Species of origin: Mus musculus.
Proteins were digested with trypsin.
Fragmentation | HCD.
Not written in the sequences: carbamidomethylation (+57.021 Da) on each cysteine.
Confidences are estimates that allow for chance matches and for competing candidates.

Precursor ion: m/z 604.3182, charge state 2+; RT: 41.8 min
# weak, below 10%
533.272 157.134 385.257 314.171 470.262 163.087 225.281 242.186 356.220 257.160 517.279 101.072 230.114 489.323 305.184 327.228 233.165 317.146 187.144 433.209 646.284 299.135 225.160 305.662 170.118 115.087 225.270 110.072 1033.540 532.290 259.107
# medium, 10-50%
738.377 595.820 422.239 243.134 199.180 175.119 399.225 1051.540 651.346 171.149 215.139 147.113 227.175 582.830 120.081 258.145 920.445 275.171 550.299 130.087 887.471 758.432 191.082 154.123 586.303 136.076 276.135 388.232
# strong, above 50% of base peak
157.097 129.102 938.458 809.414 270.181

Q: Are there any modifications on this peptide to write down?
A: The answer is yes: carbamylation on the N-terminus.

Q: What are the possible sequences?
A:
1. [Carbamyl]-LLEASTQFQK	probable

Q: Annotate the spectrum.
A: 157.097 b1, 129.102 a1, 938.458 y8, 809.414 y7, 270.181 b2, 738.377 y6, 422.239 y3, 243.134 internal LE, 399.225 b3, 1051.540 y9, 651.346 y5, 215.139 internal LE-CO, 147.113 y1, 120.081 F immonium, 258.145 y2-NH3, 920.445 y8-H2O, 275.171 y2, 550.299 y4, 130.087 y1-NH3, 276.135 internal QF, 533.272 y4-NH3, 314.171 internal LEA, 470.262 b4, 242.186 a2, 257.160 y2-H2O, 101.072 Q immonium, 230.114 internal TQ, 317.146 internal STQ, 299.135 internal STQ-H2O, 1033.540 y9-H2O, 532.290 y4-H2O